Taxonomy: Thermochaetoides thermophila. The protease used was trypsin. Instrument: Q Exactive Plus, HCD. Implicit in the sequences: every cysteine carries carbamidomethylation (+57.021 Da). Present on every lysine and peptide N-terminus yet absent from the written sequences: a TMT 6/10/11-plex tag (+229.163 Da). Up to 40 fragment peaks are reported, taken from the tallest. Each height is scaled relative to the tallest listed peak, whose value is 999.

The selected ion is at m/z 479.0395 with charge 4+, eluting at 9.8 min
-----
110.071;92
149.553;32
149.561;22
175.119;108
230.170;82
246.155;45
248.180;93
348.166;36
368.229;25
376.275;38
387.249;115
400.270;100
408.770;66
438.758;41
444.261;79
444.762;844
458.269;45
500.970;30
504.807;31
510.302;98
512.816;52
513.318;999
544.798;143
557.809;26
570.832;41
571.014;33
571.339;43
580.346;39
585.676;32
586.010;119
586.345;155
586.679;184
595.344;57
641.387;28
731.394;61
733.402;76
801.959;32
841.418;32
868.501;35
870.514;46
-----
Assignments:
m/z 175.12: y1 +R
m/z 400.27: y5++
m/z 513.32: y7++ +PE
m/z 570.83: y8++ +D
m/z 387.25: b3++ +KAD
m/z 444.76: b4++ +D
m/z 557.81: b6++ +PE
m/z 510.30: b8+++ +GK
m/z 580.35: b10+++ +PI
m/z 368.23: y3-NH3
m/z 504.81: y7-NH3++
m/z 870.51: b4-H2O
m/z 230.17: whole tag
Assignment: KADDPEGKPIR 0.99
PTMs: only the fixed ones | Chemical formula: C76[13C]12H148N19[15N]3O24 | Monoisotopic mass: 1912.1350 Da | Error: -3.2 ppm | Matched intensity: 60% | Bonds covered: 5 of 10 | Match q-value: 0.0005 | From protein: Uncharacterized protein (CTHT_0017370, G0S2I7) | Position in protein: 332-342 | Organism: Chaetomium thermophilum | Order taken from the database: K1-D3, P5-E6, G7-K8, P9-I10